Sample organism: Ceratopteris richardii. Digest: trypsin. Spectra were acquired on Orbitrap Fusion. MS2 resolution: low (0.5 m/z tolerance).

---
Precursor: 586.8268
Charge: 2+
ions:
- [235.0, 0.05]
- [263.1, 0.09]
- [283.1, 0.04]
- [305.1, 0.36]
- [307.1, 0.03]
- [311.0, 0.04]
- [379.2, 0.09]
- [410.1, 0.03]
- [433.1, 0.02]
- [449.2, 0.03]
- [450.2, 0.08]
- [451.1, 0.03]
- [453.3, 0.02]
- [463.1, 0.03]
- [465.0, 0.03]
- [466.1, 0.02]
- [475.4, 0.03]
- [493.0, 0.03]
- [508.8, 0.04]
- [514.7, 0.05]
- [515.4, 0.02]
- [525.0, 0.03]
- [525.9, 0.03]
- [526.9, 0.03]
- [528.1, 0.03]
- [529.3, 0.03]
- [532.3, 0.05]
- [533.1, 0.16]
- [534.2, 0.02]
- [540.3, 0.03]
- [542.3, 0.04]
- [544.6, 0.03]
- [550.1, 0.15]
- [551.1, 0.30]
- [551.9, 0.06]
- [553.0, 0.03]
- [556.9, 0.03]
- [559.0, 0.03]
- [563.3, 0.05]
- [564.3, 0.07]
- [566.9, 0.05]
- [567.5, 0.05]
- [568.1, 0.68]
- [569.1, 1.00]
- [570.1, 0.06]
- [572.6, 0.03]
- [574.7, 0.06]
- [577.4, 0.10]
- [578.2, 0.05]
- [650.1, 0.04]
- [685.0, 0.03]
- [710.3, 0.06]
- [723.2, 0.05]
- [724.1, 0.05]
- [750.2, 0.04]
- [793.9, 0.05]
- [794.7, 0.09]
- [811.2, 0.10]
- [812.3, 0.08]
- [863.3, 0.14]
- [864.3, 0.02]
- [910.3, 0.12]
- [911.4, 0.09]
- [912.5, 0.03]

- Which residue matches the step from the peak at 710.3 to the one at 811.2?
  Observed difference: 100.9. Matching residue: threonine (T). Residue mass: 101.0.

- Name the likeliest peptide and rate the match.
  VYVTFLAGFR (confidence 99%)

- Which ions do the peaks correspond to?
  - a2, 235.0
- b2, 263.1
- y2-NH3, 305.1
- y3, 379.2
- y4, 450.2
- y4 M+1, 451.1
- b4, 463.1
- y5, 563.3
- y6, 710.3
- y7, 811.2
- y8, 910.3

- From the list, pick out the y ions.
  y3, y4, y5, y6, y7 and y8.

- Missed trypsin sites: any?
  None.

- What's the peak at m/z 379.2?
  m/z 379.2: y3, the last 3 residues (GFR), charge 1+.

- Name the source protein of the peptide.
  PsbP C-terminal domain-containing protein (KP509_10G010600, A0A8T2TYL0), residues 154 to 163.